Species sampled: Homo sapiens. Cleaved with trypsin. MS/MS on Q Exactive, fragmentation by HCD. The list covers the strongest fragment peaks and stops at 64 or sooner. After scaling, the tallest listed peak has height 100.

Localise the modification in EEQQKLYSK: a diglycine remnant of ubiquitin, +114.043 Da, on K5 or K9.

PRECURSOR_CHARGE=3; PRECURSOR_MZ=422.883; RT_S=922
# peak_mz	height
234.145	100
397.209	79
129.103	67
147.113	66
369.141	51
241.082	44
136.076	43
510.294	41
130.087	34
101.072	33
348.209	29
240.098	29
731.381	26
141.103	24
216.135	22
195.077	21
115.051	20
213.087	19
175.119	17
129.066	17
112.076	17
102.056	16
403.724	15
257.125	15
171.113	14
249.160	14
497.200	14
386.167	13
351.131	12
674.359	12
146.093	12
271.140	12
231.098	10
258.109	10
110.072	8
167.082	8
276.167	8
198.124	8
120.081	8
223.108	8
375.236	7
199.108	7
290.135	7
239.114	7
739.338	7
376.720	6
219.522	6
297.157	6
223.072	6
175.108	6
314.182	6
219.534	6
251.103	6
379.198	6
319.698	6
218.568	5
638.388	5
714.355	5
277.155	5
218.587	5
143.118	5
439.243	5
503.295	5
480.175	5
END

The site that agrees with y1 at 147.113, y2 at 234.145 and y3 at 397.209 is K5 and not K9. The location is K5: EEQQK[GG]LYSK.

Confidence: 98%
Assigned peaks:
m/z 101.072: Q immonium
m/z 102.056: a1
m/z 129.103: y1-H2O
m/z 130.087: y1-NH3
m/z 136.076: Y immonium
m/z 147.113: y1
m/z 199.108: y3^2
m/z 216.135: y2-H2O
m/z 223.108: int. YS-CO
m/z 231.098: a2
m/z 234.145: y2
m/z 240.098: int. EQ-H2O
m/z 241.082: b2-H2O
m/z 249.160: int. LY-CO
m/z 251.103: int. YS
m/z 257.125: int. QQ
m/z 258.109: int. EQ
m/z 277.155: int. LY
m/z 369.141: b3-H2O
m/z 376.720: y5^2
m/z 379.198: y3-H2O
m/z 386.167: int. EQQ
m/z 397.209: y3
m/z 497.200: b4-H2O
m/z 510.294: y4
m/z 739.338: b5-H2O